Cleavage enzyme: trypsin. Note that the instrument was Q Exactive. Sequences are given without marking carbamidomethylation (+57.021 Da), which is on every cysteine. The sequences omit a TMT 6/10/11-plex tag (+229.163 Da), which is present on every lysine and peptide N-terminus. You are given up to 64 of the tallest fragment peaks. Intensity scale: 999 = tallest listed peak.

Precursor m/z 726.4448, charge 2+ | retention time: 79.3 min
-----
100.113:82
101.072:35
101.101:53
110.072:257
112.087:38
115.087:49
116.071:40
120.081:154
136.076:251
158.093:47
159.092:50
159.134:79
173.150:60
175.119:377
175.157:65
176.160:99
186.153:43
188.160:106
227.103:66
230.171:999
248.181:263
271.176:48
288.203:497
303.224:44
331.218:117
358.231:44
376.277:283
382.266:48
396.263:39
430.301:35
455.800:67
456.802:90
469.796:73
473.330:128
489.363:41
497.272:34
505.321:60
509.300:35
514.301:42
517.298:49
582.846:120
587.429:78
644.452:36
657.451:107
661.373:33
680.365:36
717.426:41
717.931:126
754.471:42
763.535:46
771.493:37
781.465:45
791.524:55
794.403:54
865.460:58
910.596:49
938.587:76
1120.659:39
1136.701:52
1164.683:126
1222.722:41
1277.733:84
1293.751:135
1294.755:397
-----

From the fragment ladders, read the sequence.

Neutral mass 1450.875 Da (precursor m/z 726.4448, 2+).

y fragments, read from the C-terminus, starting with one water and one proton (19.018):
y1 175.119: +156.101 = R
y2 288.203: +113.084 = L/I
y4 514.301: +226.098 = a gap that could be E + P
y5 661.373: +147.072 = F
y7 865.460: +204.087 = a gap that could be F + G
What is left from the last y ion to MH+: 586.42 = K(+229.16) with the terminal +229.16

b series, N-terminal residue first, counted from a proton (1.007):
b1 587.429: +586.422 = K(+229.16) with the terminal +229.16
b2 644.452: +57.023 = G
b3 791.524: +147.072 = F
b4 938.587: +147.063 = F
b6 1164.683: +226.096 = a gap that could be E + P
Last b ion to MH+ minus water: 269.19 = a gap that could be L/I + R

Result: KGFF[226.096]LR, incomplete where a mass is shown. L is written for L/I.

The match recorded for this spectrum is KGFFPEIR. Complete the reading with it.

226.096 Da is PE, whose residues add up to 226.095.
Calculated mass 1450.870 Da; observed 1450.875 Da.

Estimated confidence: 98%
Fragment ions:
175.119 → y1
288.203 → y2
514.301 → y4
661.373 → y5
865.460 → y7
587.429 → b1
644.452 → b2
791.524 → b3
938.587 → b4
469.796 → b4++
1164.683 → b6
582.846 → b6++
158.093 → y1-NH3
271.176 → y2-NH3
497.272 → y4-NH3
910.596 → a4
717.931 → prec-NH3++
112.087 → imm R-NH3
120.081 → imm F
230.171 → whole tag